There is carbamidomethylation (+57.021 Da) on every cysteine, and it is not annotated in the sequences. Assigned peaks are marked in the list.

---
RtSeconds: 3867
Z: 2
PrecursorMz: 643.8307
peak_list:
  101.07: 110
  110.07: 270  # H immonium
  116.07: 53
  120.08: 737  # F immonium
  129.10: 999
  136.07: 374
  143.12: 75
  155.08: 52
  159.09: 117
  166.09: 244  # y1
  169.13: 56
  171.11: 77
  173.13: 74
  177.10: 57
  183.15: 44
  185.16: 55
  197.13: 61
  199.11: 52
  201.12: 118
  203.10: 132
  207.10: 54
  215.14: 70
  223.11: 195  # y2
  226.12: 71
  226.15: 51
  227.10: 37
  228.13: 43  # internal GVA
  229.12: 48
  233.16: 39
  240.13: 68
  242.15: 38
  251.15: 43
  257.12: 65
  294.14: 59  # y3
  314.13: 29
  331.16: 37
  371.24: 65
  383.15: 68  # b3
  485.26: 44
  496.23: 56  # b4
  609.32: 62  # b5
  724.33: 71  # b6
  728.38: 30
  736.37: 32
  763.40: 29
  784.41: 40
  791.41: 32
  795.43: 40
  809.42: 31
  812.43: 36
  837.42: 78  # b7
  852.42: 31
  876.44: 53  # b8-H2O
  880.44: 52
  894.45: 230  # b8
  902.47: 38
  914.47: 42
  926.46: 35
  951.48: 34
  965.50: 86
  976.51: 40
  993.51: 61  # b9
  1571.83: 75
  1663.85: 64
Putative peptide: MNHLIDIGVAGF
Est. probability: 0.99
PTMs: none | Molecular formula: C58H91N15O16S | Monoisotopic mass: 1285.6489 Da | Backbone bonds with an ion: 9 of 11 | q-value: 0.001 | Neutral mass: 1285.647 Da | Residues the ladder does not order: M1-H3

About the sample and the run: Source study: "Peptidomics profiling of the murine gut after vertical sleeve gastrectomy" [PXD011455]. Species sampled: Mus musculus. The sample: extract: 80% acetonitrile supernatant, HLB solid phase extraction, reduced and alkylated peptides. Digestion: none; peptides measured without protease treatment. What were the spectra measured on? Q Exactive.